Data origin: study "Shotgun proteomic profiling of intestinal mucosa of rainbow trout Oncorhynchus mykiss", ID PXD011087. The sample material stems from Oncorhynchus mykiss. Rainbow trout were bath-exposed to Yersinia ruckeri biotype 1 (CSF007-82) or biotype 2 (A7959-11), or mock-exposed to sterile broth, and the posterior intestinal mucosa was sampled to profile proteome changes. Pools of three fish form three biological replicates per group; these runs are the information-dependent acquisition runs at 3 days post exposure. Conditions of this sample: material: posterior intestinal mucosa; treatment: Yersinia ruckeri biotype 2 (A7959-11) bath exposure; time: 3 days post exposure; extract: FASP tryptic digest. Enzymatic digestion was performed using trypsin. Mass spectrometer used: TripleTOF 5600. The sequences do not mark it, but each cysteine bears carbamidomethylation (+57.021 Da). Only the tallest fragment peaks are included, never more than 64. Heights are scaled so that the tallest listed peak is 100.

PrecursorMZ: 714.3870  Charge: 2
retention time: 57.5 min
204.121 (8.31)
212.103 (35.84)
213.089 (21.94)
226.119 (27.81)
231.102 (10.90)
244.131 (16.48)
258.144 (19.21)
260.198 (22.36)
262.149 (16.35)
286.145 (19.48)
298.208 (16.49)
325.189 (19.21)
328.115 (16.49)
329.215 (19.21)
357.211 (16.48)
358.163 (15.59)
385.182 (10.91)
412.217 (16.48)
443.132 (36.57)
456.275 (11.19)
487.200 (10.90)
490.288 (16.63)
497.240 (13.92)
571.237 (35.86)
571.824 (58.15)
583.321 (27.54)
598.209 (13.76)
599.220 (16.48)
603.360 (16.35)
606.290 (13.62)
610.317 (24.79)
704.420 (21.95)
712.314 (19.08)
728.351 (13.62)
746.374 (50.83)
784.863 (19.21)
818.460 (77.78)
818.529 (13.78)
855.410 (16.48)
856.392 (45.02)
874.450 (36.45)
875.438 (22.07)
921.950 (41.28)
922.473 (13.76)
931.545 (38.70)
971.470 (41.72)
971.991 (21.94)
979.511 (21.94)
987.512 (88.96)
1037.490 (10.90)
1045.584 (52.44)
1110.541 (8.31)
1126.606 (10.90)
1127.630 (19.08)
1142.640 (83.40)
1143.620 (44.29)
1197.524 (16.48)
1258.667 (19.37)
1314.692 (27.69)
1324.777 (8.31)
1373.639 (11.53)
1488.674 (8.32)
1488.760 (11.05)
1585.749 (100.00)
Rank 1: LGDPNINTLTELK
Confidence: secure
Alternatives: none
Modified residues: none
Molecular formula: C62H106N16O22
Monoisotopic mass: 1426.7668 Da
Precursor mass error: -5.1 ppm
Matched intensity: 30%
Neutral mass: 1426.759 Da
Residues whose order the peaks leave open: G2-D3, T8-L9, T10-E11, L12-K13
Peak assignments:
204.121 (8.31) (?)
212.103 (35.84) (?)
213.089 (21.94) (?)
226.119 (27.81) (?)
231.102 (10.90) (?)
244.131 (16.48) (?)
258.144 (19.21) (a3)
260.198 (22.36) (y2)
262.149 (16.35) (?)
286.145 (19.48) (b3)
298.208 (16.49) (?)
325.189 (19.21) (PNI internal)
328.115 (16.49) (?)
329.215 (19.21) (?)
357.211 (16.48) (?)
358.163 (15.59) (?)
385.182 (10.91) (?)
412.217 (16.48) (?)
443.132 (36.57) (?)
456.275 (11.19) (?)
487.200 (10.90) (?)
490.288 (16.63) (y4)
497.240 (13.92) (b5)
571.237 (35.86) (?)
571.824 (58.15) (y10^2)
583.321 (27.54) (?)
598.209 (13.76) (?)
599.220 (16.48) (?)
603.360 (16.35) (?)
606.290 (13.62) (?)
610.317 (24.79) (b6)
704.420 (21.95) (y6)
712.314 (19.08) (?)
728.351 (13.62) (?)
746.374 (50.83) (?)
784.863 (19.21) (?)
818.460 (77.78) (y7)
818.529 (13.78) (?)
855.410 (16.48) (?)
856.392 (45.02) (?)
874.450 (36.45) (?)
875.438 (22.07) (?)
921.950 (41.28) (?)
922.473 (13.76) (?)
931.545 (38.70) (y8)
971.470 (41.72) (?)
971.991 (21.94) (?)
979.511 (21.94) (?)
987.512 (88.96) (?)
1037.490 (10.90) (?)
1045.584 (52.44) (y9)
1110.541 (8.31) (?)
1126.606 (10.90) (?)
1127.630 (19.08) (?)
1142.640 (83.40) (y10)
1143.620 (44.29) (?)
1197.524 (16.48) (?)
1258.667 (19.37) (?)
1314.692 (27.69) (y12)
1324.777 (8.31) (?)
1373.639 (11.53) (?)
1488.674 (8.32) (?)
1488.760 (11.05) (?)
1585.749 (100.00) (?)